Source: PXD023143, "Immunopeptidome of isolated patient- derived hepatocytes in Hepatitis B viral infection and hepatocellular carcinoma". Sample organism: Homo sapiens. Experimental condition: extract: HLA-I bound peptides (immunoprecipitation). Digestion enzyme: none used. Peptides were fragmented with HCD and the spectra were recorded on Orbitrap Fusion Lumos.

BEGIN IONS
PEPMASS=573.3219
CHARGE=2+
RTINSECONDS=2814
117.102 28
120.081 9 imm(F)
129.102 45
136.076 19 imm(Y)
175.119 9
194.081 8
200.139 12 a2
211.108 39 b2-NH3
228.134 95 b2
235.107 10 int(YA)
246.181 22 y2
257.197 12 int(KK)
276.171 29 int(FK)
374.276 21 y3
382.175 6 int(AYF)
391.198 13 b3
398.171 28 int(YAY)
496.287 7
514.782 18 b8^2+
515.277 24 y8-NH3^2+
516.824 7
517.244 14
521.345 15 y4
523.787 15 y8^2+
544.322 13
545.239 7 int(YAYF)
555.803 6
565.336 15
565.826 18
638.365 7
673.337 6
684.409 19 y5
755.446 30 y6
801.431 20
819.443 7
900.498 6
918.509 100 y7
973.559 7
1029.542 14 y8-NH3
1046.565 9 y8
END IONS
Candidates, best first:
  VQYAYFKKV: 99%
PTMs: none | Formula: C57H84N12O13 | Theoretical neutral mass: 1144.6281 Da | Precursor mass error: +1.0 ppm | Bonds covered: 8 of 8 | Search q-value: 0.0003 | Precursor neutral mass: 1144.629 Da